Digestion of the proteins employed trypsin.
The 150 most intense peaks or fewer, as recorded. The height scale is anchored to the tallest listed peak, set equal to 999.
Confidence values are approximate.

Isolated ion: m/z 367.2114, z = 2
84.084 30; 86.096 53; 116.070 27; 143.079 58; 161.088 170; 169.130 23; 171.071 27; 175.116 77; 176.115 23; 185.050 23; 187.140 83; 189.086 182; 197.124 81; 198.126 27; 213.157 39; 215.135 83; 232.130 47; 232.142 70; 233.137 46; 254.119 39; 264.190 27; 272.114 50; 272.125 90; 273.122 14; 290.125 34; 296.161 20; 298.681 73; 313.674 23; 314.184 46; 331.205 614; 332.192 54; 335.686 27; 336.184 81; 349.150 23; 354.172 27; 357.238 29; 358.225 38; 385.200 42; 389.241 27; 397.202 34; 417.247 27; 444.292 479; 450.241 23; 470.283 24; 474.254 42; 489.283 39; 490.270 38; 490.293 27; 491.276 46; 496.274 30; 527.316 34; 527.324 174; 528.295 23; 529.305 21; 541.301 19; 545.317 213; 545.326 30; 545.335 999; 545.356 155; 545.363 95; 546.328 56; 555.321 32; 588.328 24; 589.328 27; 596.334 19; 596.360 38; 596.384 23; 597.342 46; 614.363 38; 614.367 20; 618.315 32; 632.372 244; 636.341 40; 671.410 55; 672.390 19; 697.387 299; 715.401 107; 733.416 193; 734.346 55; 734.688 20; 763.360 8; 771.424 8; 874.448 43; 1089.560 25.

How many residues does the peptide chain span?
A total of 7 residues.

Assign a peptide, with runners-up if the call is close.
TSTIVGR, 99%

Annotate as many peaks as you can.
86.096 [imm L/I], 161.088 [a2+], 175.116 [y1+], 189.086 [b2+], 213.157 [internal IV], 215.135 [internal TI], 232.142 [y2+], 272.125 [b3-H2O+], 314.184 [y3-NH3+], 331.205 [y3+], 385.200 [b4-H2O+], 444.292 [y4+], 527.324 [y5-H2O+], 541.301 [b6-H2O+], 545.335 [y5+], 614.363 [y6-H2O+], 632.372 [y6+], 733.416 [p+]

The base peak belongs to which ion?
The peak at m/z 545.335 belongs to y5+, i.e. the last 5 residues (TIVGR), charge 1+.

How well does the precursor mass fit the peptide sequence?
Error -6.5 ppm vs. calculated m/z 367.2138.

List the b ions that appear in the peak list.
b2.